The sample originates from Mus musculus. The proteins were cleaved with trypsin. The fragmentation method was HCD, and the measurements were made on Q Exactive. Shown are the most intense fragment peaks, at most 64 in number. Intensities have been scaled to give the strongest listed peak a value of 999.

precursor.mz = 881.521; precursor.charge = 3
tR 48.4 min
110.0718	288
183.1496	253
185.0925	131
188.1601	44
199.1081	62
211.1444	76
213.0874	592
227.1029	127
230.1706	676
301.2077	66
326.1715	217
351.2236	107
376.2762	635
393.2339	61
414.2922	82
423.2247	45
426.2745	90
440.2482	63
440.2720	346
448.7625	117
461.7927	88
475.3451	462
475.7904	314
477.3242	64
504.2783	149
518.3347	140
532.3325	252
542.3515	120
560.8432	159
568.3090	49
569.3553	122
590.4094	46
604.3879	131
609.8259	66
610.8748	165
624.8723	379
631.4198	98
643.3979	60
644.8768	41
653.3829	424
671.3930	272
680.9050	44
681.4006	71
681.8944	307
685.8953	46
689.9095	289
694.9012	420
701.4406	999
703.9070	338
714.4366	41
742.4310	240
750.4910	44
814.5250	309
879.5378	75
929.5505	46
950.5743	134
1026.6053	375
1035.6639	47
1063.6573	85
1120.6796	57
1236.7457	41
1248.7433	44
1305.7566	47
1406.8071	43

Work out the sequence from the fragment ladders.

A neutral mass of 2641.541 Da follows from the precursor at m/z 881.521 with charge 3+.

The y ladder begins at 19.018 (water plus a proton) and is read from the C-terminus:
y1 376.2762: +357.2584 = K(+229.16)
y2 475.3451: +99.0689 = V
y3 604.3879: +129.0428 = E
y4 701.4406: +97.0527 = P
y5 814.5250: +113.0844 = L/I
y6 929.5505: +115.0255 = D
y7 1026.6053: +97.0548 = P
y9 1236.7457: +210.1404 = perhaps L/I + P (order unknown)
From: last y ion; to: whole peptide (MH+); difference: 1405.80 = an open gap

Series: b; read from: N-terminus; start: a proton (1.007):
b1 393.2339: +392.2266 = Y with the terminal +229.16
b2 750.4910: +357.2571 = K(+229.16)
b3 879.5378: +129.0468 = E
b4 950.5743: +71.0365 = A
b5 1063.6573: +113.0830 = L/I
b6 1120.6796: +57.0223 = G
b7 1248.7433: +128.0637 = Q
b8 1305.7566: +57.0133 = G
b9 1406.8071: +101.0505 = T

That gives [TMT6plex]-YK[TMT6plex]EALGQGT(210.1404 Da)PDLPEVK[TMT6plex]; these steps do not settle the rest. L is written for L/I.

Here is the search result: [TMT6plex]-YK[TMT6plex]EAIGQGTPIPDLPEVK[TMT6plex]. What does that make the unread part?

210.1404 Da is PI, whose residues add up to 210.137.
The whole peptide comes to 2641.530 Da, against 2641.541 measured.

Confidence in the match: 99%
Labelled peaks:
183.1496	int(PI-CO)
185.0925	int(PD-CO)
199.1081	int(TP)
211.1444	int(PI)
213.0874	int(PD)
227.1029	int(PE)
230.1706	cleaved tag
326.1715	int(IPD)
351.2236	y4++
376.2762	y1
393.2339	b1
423.2247	int(PIPD)
440.2720	b3++
475.3451	y2
475.7904	b4++
532.3325	b5++
560.8432	b6++
604.3879	y3
624.8723	b7++
653.3829	b8++
694.9012	b9-H2O++
701.4406	y4
703.9070	b9++
750.4910	b2
814.5250	y5
879.5378	b3
929.5505	y6
950.5743	b4
1026.6053	y7
1035.6639	a5
1063.6573	b5
1120.6796	b6
1236.7457	y9
1248.7433	b7
1305.7566	b8
1406.8071	b9